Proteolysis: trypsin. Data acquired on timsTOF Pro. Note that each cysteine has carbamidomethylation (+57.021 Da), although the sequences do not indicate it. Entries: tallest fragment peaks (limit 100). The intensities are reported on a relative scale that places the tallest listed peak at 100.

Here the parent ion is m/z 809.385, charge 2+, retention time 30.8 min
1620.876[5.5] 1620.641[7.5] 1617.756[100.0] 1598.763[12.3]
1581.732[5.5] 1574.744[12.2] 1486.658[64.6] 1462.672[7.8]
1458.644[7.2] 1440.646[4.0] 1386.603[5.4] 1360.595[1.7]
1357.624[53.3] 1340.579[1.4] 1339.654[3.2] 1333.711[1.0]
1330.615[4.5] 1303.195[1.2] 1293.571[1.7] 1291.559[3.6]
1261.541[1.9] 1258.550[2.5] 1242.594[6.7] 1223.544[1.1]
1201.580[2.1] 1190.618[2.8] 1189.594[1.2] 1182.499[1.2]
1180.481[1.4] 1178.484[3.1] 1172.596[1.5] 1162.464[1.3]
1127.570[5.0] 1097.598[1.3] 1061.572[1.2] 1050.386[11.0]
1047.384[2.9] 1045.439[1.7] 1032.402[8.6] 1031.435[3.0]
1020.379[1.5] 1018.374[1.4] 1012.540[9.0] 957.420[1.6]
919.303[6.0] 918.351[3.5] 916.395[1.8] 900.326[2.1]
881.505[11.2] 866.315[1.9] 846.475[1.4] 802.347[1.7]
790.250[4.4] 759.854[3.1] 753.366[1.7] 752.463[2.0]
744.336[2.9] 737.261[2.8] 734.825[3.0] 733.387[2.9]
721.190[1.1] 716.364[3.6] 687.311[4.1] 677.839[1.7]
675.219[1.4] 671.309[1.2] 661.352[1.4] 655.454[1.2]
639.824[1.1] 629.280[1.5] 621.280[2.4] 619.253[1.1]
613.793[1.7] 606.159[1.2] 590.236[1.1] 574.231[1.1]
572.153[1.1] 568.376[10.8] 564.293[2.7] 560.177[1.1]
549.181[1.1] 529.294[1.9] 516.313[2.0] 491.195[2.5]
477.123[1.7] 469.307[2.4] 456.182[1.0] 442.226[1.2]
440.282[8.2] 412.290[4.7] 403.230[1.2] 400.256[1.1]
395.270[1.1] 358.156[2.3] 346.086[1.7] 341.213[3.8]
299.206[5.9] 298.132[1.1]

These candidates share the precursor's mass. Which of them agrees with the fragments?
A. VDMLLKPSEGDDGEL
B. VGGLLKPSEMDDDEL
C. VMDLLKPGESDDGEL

VGGLLKPSEMDDDEL, candidate B. The matched b and y ions number 4 for A, 17 for B and 4 for C.

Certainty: very high, 99%
Peak annotations: 491.20 (y4), 737.26 (y6), 866.32 (y7), 1050.39 (y9), 1178.48 (y10), 1291.56 (y11), 759.85 (y14 2+), 440.28 (b5), 568.38 (b6), 752.46 (b8), 881.51 (b9), 1012.54 (b10), 1127.57 (b11), 564.29 (b11 2+), 1242.59 (b12), 1357.62 (b13), 1486.66 (b14), 358.16 (y3-H2O), 1340.58 (b13-NH3), 734.83 (b14-H2O 2+), 412.29 (a5), 1617.76 (p), 346.09 (internal DDD), 442.23 (internal KPSE), 477.12 (internal MDDD)